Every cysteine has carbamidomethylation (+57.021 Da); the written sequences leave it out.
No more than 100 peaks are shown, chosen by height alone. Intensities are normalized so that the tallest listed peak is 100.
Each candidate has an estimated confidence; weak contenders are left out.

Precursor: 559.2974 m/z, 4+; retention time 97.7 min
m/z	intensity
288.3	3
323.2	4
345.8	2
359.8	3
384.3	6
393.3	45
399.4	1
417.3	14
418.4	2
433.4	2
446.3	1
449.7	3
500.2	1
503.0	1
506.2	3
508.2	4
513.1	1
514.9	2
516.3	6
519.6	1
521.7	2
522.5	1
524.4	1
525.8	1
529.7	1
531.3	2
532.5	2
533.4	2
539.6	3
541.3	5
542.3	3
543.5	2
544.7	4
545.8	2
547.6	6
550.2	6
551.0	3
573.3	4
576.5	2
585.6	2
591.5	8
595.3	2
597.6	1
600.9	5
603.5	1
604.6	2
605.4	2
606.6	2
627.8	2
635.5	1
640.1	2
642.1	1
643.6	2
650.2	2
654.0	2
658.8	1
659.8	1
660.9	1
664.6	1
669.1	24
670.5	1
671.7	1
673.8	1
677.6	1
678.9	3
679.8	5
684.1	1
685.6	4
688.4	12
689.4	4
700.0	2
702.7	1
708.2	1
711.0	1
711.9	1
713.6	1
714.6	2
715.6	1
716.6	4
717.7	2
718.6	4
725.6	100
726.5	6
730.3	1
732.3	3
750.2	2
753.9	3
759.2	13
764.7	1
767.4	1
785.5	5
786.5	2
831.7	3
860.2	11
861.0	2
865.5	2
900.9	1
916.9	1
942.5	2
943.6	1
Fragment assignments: 288.3 = y(2), 417.3 = y(3), 516.3 = y(4), 573.3 = y(5), 688.4 = y(6), 785.5 = y(7), 393.3 = y(7)++, 759.2 = y(13)++, 508.2 = b(4), 605.4 = b(5), 669.1 = b(11)++, 725.6 = b(12)++, 860.2 = b(15)++, 418.4 = y(3) 13C, 689.4 = y(6) 13C, 786.5 = y(7) 13C
Putative peptide: SKYEPLFDKVELPN(deam)GVELR
Estimated probability: 98%
Elemental formula: C102H160N24O32; Error: -1.1 ppm; Bonds covered: 10 of 18; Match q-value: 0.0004; Protein: NADH-dependent flavin oxidoreductase (NWMN_0826, A0A0H3KBS1); Position in protein: 3-21; Taxon: Staphylococcus aureus; Observed mass: 2233.160 Da

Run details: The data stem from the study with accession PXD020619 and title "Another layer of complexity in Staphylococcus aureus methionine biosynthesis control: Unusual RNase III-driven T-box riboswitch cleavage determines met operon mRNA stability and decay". Source species: Staphylococcus aureus subsp. aureus str. Newman. Experimental condition: strain: Newman; material: cells; medium: chemically defined medium without methionine; treatment: methionine addition after methionine deprivation; dose: 10 mM methionine; time: 60 min after methionine addition; method: Orbitrap Elite, label-free. Digestion was done with trypsin. Fragmented by CID. Fragments were measured at unit resolution, so match them within 0.5 m/z.